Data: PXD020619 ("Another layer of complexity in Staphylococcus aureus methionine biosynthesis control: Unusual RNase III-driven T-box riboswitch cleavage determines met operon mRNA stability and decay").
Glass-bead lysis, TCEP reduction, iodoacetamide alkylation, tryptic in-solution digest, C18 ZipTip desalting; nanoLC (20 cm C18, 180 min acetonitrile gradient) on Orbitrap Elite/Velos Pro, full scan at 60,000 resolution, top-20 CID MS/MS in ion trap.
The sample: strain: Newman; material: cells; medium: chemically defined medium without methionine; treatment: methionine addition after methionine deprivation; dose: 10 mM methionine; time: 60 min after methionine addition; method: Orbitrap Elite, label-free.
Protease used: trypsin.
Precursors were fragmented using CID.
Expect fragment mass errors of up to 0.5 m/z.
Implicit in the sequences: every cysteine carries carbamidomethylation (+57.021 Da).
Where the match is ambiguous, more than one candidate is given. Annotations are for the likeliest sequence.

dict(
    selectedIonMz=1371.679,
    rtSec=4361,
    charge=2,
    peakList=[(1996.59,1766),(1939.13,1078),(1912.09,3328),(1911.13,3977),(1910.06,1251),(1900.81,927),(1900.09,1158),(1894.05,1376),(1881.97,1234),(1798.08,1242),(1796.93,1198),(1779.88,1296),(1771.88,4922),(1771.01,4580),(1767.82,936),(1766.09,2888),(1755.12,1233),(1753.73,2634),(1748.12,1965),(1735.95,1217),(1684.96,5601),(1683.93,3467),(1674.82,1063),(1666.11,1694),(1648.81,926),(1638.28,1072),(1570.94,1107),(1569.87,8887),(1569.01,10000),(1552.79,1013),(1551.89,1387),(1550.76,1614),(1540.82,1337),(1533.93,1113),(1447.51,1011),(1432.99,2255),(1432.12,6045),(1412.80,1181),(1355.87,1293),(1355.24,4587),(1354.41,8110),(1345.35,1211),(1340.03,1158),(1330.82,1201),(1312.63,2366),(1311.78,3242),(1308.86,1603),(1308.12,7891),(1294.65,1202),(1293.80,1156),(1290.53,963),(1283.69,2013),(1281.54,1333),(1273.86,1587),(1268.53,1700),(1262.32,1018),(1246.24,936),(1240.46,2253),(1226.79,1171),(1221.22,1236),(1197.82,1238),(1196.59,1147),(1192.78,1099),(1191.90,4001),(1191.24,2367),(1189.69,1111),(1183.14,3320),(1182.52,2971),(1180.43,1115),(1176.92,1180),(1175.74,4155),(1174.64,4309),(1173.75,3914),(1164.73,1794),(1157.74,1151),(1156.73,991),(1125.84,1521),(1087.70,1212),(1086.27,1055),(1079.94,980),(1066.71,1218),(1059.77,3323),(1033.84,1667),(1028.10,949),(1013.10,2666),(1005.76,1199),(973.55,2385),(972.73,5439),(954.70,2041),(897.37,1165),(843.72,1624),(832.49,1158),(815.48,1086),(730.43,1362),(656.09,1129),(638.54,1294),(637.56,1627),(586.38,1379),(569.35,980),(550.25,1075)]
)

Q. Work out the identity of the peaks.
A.
730.43  y8
843.72  y9
972.73  y10
1087.70  y11
1273.86  y13
637.56  y13++
1330.82  y14
1432.12  y15
1569.01  y16
1683.93  y17
1796.93  y18
1911.13  y19
1191.24  y23++
832.49  b7
1059.77  b9
1311.78  b11
1412.80  b12
1771.01  b16
1900.09  b17
954.70  y10-H2O
1894.05  y19-NH3
815.48  b7-NH3
1293.80  b11-H2O
1294.65  b11-NH3
1881.97  b17-H2O
1283.69  a11
1156.73  b10-H2O or y12-H2O
1157.74  b10-NH3 or y12-NH3
1174.64  b10 or y12
973.55  y10 isotope
1312.63  b11 isotope
1432.99  y15 isotope
1569.87  y16 isotope
1771.88  b16 isotope
1798.08  y18 isotope
1912.09  y19 isotope

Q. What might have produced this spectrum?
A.
* FVDNNEINIDHTGVSDELGGQGVGKK, 90%

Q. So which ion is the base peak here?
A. m/z 1569.01 is assigned as y16, that is, the last 16 residues (HTGVSDELGGQGVGKK), charge 1+.

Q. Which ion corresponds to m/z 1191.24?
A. Ion y23++ is the peak at m/z 1191.24: the last 23 residues (NNEINIDHTGVSDELGGQGVGKK), charge 2+.